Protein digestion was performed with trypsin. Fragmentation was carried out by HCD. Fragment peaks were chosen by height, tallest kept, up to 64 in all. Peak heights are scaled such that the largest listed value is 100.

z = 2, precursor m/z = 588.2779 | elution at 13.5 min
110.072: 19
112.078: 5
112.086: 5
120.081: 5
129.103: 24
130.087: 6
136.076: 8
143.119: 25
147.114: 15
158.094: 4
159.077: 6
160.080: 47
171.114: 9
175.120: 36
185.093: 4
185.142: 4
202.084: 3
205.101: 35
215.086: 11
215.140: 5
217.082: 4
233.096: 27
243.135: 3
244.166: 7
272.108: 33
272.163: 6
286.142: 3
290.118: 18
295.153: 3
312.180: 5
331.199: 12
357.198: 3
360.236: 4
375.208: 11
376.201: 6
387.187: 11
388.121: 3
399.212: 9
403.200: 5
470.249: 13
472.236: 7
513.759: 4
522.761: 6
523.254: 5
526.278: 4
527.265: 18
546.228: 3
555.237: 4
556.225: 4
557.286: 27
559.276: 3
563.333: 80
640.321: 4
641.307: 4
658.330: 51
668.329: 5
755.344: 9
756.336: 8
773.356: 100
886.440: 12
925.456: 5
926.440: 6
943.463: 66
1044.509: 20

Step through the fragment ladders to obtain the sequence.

Converting the precursor at m/z 588.2779 (2+) to neutral mass gives 1174.541 Da.

y series, read from the C-terminus, starting from water plus a proton (19.018):
y1 175.120: +156.102 = R
y2 312.180: +137.060 = H
y3 399.212: +87.032 = S
y4 470.249: +71.037 = A
y5 557.286: +87.037 = S
y6 658.330: +101.044 = T
y7 773.356: +115.026 = D
y8 886.440: +113.084 = L/I
y9 943.463: +57.023 = G
y10 1044.509: +101.046 = T
Remainder from the last y ion to MH+: 131.04 = M

b series, N-terminal end first, starting from the mass of a proton (1.007):
b2 233.096: +232.089 = possibly M + T (order not shown)
b3 290.118: +57.022 = G
b4 403.200: +113.082 = L/I

With a calculated mass of 1174.540 Da, MTGIDTSASHR is the matched peptide. Telling L from I takes more than these masses.

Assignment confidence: very strong, 99%
Assigned peaks: H immonium 110.07, R-NH3 immonium 112.09, internal GI-CO 143.12, y1-NH3 158.09, internal TG 159.08, internal GI 171.11, y1 175.12, a2 205.10, b2-H2O 215.09, internal DT 217.08, b2 233.10, b3-H2O 272.11, internal TGI 272.16, internal GID 286.14, b3 290.12, y2-NH3 295.15, y2 312.18, a4 375.21, internal TGID 387.19, y3 399.21, b4 403.20, y4 470.25, y9++ 472.24, y10-H2O++ 513.76, y10++ 522.76, y5 557.29, y6-H2O 640.32, y6-NH3 641.31, y6 658.33, y7-H2O 755.34, y7-NH3 756.34, y7 773.36, y8 886.44, y9-H2O 925.46, y9-NH3 926.44, y9 943.46, y10 1044.51